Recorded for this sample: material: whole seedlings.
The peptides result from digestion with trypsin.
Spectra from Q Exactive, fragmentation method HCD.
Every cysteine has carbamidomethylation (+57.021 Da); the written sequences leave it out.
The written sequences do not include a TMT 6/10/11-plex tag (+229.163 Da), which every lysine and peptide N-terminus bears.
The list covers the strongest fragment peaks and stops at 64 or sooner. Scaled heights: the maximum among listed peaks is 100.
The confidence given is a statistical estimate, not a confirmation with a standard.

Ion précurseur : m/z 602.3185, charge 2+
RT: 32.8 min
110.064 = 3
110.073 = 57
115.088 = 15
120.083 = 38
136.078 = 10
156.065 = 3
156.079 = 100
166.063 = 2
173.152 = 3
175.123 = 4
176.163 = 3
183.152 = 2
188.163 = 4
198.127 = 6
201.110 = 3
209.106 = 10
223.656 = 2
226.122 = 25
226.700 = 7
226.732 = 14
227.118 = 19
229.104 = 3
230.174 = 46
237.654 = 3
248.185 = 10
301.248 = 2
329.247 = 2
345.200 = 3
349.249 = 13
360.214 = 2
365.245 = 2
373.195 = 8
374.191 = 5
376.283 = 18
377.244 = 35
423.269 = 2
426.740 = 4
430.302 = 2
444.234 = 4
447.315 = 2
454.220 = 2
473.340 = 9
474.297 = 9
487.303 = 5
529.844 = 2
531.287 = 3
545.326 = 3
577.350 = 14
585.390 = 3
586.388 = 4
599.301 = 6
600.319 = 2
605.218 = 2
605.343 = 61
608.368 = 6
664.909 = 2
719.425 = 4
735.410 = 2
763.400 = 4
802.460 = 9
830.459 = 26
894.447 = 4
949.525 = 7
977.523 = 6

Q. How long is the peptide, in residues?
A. Residues: 8.

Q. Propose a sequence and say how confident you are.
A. FPMPQFAH (confidence 0.99)

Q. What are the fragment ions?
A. y1 (156.08); b3 (605.34); immonium H (110.07); tag ion (230.17); immonium F (120.08); b1 (377.24); b5 (830.46); PQ internal (226.12); y2 (227.12); a3 (577.35); a1 (349.25); y2-H2O (209.11); b2 (474.30); a5 (802.46); PQF internal (373.20); a6 (949.53); PQ-CO internal (198.13); y5 (599.30); b6 (977.52); y3 (374.19); PQFA internal (444.23); PM internal (229.10); PM-CO internal (201.11); PMPQ internal (454.22)

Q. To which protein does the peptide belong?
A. Glutamate--tRNA ligase, chloroplastic/mitochondrial (OVA3, Q9FEA2), residues 283 to 290; number of other genes with the same peptide: 1.

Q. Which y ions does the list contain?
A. y1, y2, y3 and y5.

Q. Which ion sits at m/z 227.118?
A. m/z 227.118 is y2: the last 2 residues (AH), charge 1+.